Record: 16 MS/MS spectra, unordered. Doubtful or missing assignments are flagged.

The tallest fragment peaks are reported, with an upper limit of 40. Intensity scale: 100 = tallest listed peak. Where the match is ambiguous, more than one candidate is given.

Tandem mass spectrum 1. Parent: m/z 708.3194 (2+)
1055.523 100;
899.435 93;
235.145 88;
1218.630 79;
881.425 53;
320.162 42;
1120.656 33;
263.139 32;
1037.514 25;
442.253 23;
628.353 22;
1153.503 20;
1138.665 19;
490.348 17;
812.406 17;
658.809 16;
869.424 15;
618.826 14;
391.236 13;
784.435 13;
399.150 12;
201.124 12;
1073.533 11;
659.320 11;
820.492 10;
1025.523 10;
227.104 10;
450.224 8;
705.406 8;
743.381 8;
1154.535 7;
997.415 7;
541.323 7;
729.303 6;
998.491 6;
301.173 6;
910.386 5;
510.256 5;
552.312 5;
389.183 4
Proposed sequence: YVGVSS[+79.9663]DSVGGFR[+6.0201] [98%]
Precursor error: +1.2 ppm | Cleavages seen: 8 of 12
Marked peaks: 1055.523 y11-H3PO4; 899.435 y9-H3PO4; 235.145 a2; 320.162 b3; 263.139 b2; 442.253 y4; 628.353 y6; 1153.503 y11; 812.406 y8-H3PO4; 450.224 y9-H3PO4^2; 743.381 y7; 997.415 y9; 541.323 y5; 910.386 y8

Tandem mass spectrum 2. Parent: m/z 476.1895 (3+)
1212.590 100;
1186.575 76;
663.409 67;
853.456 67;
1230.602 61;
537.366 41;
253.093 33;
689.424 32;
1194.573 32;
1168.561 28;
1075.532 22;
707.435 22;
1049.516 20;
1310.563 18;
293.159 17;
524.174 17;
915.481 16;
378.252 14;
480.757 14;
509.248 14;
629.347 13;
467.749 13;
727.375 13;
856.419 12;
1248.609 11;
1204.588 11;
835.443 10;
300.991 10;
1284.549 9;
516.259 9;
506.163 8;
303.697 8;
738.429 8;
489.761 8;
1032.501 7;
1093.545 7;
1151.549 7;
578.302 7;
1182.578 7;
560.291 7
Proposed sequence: HDS[+79.9663]SDTS[+79.9663]PPR[+6.0201]R[+6.0201] [45%]; else HDSS[+79.9663]DTS[+79.9663]PPR[+6.0201]R[+6.0201] [30%]; else another sequence or form [25%]
These differ only in where the modification sits.
Marked peaks (top candidate): 537.366 y4; 253.093 b2; 707.435 y6-H3PO4; 524.174 b5-H3PO4; 303.697 y5-H3PO4^2

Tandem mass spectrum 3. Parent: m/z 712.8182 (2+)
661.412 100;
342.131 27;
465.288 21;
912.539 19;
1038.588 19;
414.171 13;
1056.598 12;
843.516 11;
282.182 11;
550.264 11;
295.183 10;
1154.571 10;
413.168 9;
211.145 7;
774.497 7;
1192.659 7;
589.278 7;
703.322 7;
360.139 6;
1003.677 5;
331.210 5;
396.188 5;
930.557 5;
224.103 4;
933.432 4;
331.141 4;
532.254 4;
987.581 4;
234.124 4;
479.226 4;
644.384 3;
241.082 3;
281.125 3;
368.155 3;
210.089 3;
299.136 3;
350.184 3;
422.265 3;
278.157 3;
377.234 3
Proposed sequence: ATS[+79.9663]GSS[+79.9663]LPVGINR[+6.0201] [55%]; else AT[+79.9663]SGSS[+79.9663]LPVGINR[+6.0201] [20%]; else ATS[+79.9663]GS[+79.9663]SLPVGINR[+6.0201] [5%]; else another sequence or form [20%]
These differ only in where the modification sits.
Marked peaks (top candidate): 661.412 y6; 465.288 y4; 843.516 y8-H3PO4; 295.183 y2; 1154.571 y11-H3PO4; 211.145 internal LP; 774.497 y7; 331.210 y6^2; 930.557 y9-H3PO4; 987.581 y10-H3PO4; 644.384 y6-NH3; 299.136 b4-H3PO4; 422.265 y8-H3PO4^2; 278.157 y2-NH3

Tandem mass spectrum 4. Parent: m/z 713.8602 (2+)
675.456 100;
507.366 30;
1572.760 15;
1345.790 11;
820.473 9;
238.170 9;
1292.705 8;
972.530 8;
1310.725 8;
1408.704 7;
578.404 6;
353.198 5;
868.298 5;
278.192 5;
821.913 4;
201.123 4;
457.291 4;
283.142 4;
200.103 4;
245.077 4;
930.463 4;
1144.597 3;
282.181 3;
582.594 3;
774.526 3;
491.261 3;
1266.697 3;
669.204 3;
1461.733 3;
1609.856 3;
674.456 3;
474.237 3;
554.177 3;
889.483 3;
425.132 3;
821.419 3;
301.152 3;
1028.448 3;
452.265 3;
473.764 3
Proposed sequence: QPLTS[+79.9663]PSALVDSK[+4.0251] [70%]; else QPLT[+79.9663]SPSALVDSK[+4.0251] [20%]
These differ only in where the modification sits.
Marked peaks (top candidate): 820.473 y8; 238.170 y2; 353.198 y3; 889.483 y9-H3PO4; 452.265 y4

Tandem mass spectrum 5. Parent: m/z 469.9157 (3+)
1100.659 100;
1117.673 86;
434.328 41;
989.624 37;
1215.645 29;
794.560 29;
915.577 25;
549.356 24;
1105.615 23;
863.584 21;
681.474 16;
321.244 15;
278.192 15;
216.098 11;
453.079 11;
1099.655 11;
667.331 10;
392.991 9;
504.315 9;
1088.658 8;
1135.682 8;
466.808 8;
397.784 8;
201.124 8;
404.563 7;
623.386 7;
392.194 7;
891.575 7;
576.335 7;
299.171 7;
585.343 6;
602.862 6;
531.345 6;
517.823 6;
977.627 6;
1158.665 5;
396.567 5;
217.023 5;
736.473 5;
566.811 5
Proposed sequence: SSQGSS[+79.9663]LK[+4.0251]DLGLK[+4.0251] [50%]; else SSQGS[+79.9663]SLK[+4.0251]DLGLK[+4.0251] [40%]
These differ only in where the modification sits.
Marked peaks (top candidate): 434.328 y4; 794.560 y7; 549.356 y5; 1105.615 y10; 863.584 y8-H3PO4; 681.474 y6; 321.244 y3; 397.784 y7^2; 531.345 y5-H2O

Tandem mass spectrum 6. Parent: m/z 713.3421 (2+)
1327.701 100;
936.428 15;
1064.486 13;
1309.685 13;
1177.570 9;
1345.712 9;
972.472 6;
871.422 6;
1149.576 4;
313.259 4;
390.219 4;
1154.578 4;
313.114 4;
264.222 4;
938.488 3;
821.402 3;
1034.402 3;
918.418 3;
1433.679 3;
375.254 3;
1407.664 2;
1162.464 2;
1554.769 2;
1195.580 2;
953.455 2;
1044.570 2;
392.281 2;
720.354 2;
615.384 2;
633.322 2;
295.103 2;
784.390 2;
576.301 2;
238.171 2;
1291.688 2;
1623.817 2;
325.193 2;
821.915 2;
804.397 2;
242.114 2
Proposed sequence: R[+6.0201]SAS[+79.9663]WGSTDQLK[+4.0251] [70%]; else R[+6.0201]S[+79.9663]ASWGSTDQLK[+4.0251] [25%]
These differ only in where the modification sits.
Marked peaks (top candidate): 936.428 b9-H3PO4; 1064.486 b10-H3PO4; 1177.570 b11-H3PO4; 390.219 b4-H3PO4; 264.222 y2; 938.488 y8; 821.402 b8-H3PO4; 1034.402 b9; 375.254 y3-NH3; 1162.464 b10; 392.281 y3; 720.354 b7-H3PO4; 633.322 b6-H3PO4; 576.301 b5-H3PO4

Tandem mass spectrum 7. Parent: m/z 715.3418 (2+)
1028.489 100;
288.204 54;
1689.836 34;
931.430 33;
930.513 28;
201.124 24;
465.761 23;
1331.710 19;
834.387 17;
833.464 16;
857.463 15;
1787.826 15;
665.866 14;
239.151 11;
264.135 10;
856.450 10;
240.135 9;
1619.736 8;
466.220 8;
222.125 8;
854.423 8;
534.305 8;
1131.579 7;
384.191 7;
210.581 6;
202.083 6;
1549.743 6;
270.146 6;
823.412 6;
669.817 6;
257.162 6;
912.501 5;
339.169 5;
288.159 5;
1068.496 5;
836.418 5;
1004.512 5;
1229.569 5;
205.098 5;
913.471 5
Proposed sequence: SISNPPGSNLR[+6.0201]TT[+79.9663] [50%]; else SISNPPGSNLR[+6.0201]T[+79.9663]T [30%]; else SISNPPGS[+79.9663]NLR[+6.0201]TT [15%]
These differ only in where the modification sits.
Marked peaks (top candidate): 1028.489 y9; 931.430 y8; 930.513 y9-H3PO4; 201.124 b2; 465.761 y9-H3PO4^2; 834.387 y7; 833.464 y8-H3PO4; 466.220 y8^2; 854.423 b9; 1131.579 y11-H3PO4; 384.191 b4-H2O; 202.083 internal SN; 270.146 b3-H2O; 339.169 internal PPGS; 288.159 b3; 1229.569 y11

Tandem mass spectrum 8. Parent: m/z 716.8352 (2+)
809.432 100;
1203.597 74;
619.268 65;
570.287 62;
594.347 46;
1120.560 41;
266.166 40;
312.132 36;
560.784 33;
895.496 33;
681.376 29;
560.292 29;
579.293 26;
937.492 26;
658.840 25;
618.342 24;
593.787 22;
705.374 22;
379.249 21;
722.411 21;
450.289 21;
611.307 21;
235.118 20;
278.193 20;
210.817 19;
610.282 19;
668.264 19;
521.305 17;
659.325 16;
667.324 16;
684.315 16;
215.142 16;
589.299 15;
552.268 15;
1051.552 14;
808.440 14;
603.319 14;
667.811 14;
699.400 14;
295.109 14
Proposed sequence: LTS[+79.9663]NQSQGSALDK[+4.0251] [98%]
Precursor error: +1.0 ppm | Cleavages seen: 9 of 12
Marked peaks: 809.432 y8; 594.347 y6; 1120.560 y11-H3PO4; 266.166 y2; 560.784 y11-H3PO4^2; 937.492 y9; 705.374 y7-NH3; 379.249 y3; 722.411 y7; 450.289 y4; 611.307 y12-H3PO4^2; 215.142 b2; 1051.552 y10

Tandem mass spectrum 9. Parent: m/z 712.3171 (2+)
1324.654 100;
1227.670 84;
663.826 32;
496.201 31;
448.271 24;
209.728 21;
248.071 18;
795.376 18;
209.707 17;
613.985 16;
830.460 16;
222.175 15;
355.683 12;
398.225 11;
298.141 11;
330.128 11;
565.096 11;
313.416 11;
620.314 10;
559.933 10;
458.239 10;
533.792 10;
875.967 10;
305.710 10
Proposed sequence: R[+6.0201]S[+79.9663]PS[+79.9663]PSPTPEAK[+4.0251] [85%]; else another sequence or form [15%]
Precursor error: +0.4 ppm | Cleavages seen: 4 of 11
Marked peaks: 496.201 b4-H3PO4; 448.271 y4; 830.460 y8; 222.175 y2; 330.128 b2

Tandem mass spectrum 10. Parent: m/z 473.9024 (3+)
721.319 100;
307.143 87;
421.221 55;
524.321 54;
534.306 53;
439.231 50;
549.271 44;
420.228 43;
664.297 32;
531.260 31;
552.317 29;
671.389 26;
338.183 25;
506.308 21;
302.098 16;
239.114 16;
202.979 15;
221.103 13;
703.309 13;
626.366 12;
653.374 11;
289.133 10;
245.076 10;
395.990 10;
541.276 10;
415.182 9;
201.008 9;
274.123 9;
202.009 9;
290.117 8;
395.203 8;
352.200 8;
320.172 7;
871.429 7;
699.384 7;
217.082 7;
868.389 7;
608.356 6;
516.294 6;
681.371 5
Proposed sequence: SQERETEATRGR [35%]; else another sequence or form [65%]
Marked peaks: 307.143 b5-NH3^2

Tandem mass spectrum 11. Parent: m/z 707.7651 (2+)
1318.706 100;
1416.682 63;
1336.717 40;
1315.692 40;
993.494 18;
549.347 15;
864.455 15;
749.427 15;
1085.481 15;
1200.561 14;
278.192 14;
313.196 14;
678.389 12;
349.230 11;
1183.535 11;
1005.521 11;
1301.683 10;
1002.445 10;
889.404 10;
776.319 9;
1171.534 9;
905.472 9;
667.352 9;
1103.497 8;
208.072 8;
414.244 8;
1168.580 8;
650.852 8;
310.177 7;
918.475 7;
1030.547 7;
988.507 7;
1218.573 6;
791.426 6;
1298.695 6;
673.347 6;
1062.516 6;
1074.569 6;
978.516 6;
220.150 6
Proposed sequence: S[+79.9663]SS[+79.9663]EDAESLAPR[+6.0201] [65%]; else S[+79.9663]S[+79.9663]SEDAESLAPR[+6.0201] [15%]; else SS[+79.9663]S[+79.9663]EDAESLAPR[+6.0201] [15%]
These differ only in where the modification sits.
Marked peaks (top candidate): 993.494 y9; 549.347 y5; 864.455 y8; 749.427 y7; 278.192 y2; 678.389 y6; 349.230 y3; 1062.516 y10-H3PO4

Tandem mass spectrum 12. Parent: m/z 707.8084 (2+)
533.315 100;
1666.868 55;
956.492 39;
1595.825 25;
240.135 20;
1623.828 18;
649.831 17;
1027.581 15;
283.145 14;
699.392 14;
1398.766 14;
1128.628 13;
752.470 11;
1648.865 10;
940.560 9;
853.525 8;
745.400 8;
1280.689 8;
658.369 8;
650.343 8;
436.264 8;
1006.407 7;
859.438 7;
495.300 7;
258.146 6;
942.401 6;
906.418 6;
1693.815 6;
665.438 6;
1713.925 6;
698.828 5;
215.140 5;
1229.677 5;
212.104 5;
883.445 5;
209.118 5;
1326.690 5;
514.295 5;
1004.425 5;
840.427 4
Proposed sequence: QS[+79.9663]YPNSYSLNR[+6.0201] [85%]; else QSY[+79.9663]PNSYSLNR[+6.0201] [5%]
These differ only in where the modification sits.
Precursor error: +0.1 ppm | Cleavages seen: 5 of 10
Marked peaks (top candidate): 956.492 y8; 745.400 y6; 658.369 y5; 859.438 y7; 495.300 y4

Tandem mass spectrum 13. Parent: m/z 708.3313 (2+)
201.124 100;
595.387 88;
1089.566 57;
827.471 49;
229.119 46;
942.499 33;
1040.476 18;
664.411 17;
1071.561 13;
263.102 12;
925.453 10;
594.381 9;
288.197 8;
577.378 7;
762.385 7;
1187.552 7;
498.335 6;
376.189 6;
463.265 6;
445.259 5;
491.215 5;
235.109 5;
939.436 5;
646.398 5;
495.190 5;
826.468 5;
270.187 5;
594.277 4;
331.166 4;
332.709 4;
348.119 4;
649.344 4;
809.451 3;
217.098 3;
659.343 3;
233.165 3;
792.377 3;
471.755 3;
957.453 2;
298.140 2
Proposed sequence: DLFDYS[+79.9663]PPLHK[+4.0251] [99%]
Precursor error: +0.6 ppm | Cleavages seen: 7 of 10
Marked peaks: 201.124 a2; 595.387 y5; 1089.566 y9-H3PO4; 827.471 y7-H3PO4; 229.119 b2; 942.499 y8-H3PO4; 1040.476 y8; 664.411 y6-H3PO4; 263.102 internal FD; 925.453 y7; 288.197 y2; 762.385 y6; 1187.552 y9; 498.335 y4; 376.189 b3; 445.259 internal PPLH; 491.215 b4; 235.109 internal FD-CO; 270.187 y2-H2O; 594.277 y9^2; 332.709 y6-H3PO4^2; 659.343 parent-H3PO4^2; 471.755 y8-H3PO4^2

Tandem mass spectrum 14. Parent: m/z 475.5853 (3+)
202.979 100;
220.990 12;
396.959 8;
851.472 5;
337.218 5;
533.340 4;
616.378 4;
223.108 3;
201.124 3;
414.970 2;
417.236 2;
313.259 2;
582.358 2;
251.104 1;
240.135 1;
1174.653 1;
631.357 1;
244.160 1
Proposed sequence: YSSLQK[+4.0251]T[+79.9663]PVWK[+4.0251] [85%]; else YSS[+79.9663]LQK[+4.0251]TPVWK[+4.0251] [5%]
These differ only in where the modification sits.
Precursor error: -0.8 ppm | Cleavages seen: 3 of 10
Marked peaks (top candidate): 337.218 y2; 533.340 y4; 616.378 y5-H3PO4; 223.108 a2; 582.358 y10-H3PO4^2; 251.104 b2; 1174.653 y9

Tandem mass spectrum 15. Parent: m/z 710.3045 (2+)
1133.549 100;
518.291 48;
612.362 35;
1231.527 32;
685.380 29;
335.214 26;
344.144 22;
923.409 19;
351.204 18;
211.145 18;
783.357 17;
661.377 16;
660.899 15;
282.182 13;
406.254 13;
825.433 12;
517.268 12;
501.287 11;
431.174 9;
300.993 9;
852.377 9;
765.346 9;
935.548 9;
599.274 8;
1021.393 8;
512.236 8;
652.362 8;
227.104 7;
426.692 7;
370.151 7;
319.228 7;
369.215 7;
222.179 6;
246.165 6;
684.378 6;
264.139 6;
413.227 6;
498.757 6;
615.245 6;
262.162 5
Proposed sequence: STPLAS[+79.9663]PSPS[+79.9663]PGR[+6.0201] [98%]
Precursor error: +0.3 ppm | Cleavages seen: 5 of 12
Marked peaks: 1133.549 y11-H3PO4; 1231.527 y11; 685.380 y7-H3PO4; 335.214 y3; 923.409 y9-H3PO4; 211.145 internal PL; 783.357 y7; 282.182 internal PLA; 501.287 y5-H3PO4; 852.377 y8-H3PO4; 765.346 y7-H2O; 599.274 y5; 1021.393 y9; 426.692 y8-H3PO4^2

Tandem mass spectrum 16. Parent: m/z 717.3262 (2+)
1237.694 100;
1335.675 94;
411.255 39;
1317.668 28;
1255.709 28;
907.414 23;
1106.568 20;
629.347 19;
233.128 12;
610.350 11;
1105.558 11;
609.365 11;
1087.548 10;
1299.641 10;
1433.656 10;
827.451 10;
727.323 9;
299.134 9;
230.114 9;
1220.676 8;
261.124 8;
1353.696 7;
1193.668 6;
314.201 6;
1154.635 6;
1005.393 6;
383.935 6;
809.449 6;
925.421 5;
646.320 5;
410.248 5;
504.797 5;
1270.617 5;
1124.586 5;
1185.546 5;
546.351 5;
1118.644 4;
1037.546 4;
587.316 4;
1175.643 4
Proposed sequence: TQS[+79.9663]VR[+6.0201]S[+79.9663]PTPYK[+4.0251] [80%]; else T[+79.9663]QSVR[+6.0201]S[+79.9663]PTPYK[+4.0251] [15%]
These differ only in where the modification sits.
Marked peaks (top candidate): 411.255 y3; 1106.568 y9-H3PO4; 1433.656 parent; 727.323 b6-H3PO4; 299.134 b3-H3PO4; 230.114 b2; 314.201 y2; 1005.393 b8-H2O; 925.421 b8-H3PO4; 1185.546 b10-H3PO4; 1037.546 y8

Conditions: Taxon: Homo sapiens. The proteins had been digested by trypsin. Instrument of acquisition: Q Exactive HF-X. Where isotope peaks gave a fragment's charge, it was converted to its singly charged m/z.